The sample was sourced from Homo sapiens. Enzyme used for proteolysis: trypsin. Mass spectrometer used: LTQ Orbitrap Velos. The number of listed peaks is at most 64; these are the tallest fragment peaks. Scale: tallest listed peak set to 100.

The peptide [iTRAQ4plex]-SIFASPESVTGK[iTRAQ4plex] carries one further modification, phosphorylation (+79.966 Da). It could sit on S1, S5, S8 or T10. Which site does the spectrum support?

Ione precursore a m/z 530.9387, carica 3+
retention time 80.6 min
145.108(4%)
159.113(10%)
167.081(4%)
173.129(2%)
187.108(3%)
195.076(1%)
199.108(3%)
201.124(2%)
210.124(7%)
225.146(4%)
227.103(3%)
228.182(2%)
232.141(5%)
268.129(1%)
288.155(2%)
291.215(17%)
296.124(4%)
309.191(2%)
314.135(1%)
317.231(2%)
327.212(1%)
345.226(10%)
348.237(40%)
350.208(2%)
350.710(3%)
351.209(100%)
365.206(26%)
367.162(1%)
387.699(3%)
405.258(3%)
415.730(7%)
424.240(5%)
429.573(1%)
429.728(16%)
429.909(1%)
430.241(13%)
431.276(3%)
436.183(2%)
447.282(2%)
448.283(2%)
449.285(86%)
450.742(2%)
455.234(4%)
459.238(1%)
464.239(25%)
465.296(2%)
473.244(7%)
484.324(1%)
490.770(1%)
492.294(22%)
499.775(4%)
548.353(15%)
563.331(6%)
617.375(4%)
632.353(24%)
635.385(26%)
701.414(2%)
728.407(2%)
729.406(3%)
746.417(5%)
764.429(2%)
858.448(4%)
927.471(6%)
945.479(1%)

The modification must be on S5, not on S8, to fit y5 at 635.385 and y6 at 764.429. The signal assigned to b2 at 345.226, b3 at 492.294 and b4 at 563.331 is compatible with S5 and not with S1. Fits S5, not T10: y3 at 449.285, y4 at 548.353 and y5 at 635.385. So it is S5: [iTRAQ4plex]-SIFAS[Phospho]PESVTGK[iTRAQ4plex].

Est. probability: 99%
Peak annotations: [(145.108, "tag ion"), (159.113, "SV-CO internal"), (173.129, "VT-CO internal"), (187.108, "SV internal"), (199.108, "PE-CO internal"), (201.124, "VT internal"), (225.146, "y3^2"), (227.103, "PE internal"), (232.141, "b1"), (288.155, "SVT internal"), (291.215, "y1"), (296.124, "PES-H2O internal"), (309.191, "y5-H2O^2"), (314.135, "PES internal"), (317.231, "a2"), (327.212, "b2-H2O"), (345.226, "b2"), (348.237, "y2"), (431.276, "y3-H2O"), (449.285, "y3"), (492.294, "b3"), (548.353, "y4"), (563.331, "b4"), (617.375, "y5-H2O"), (632.353, "b5-H3PO4"), (635.385, "y5"), (729.406, "b6-H3PO4"), (746.417, "y6-H2O"), (764.429, "y6"), (858.448, "b7-H3PO4"), (945.479, "b8-H3PO4")]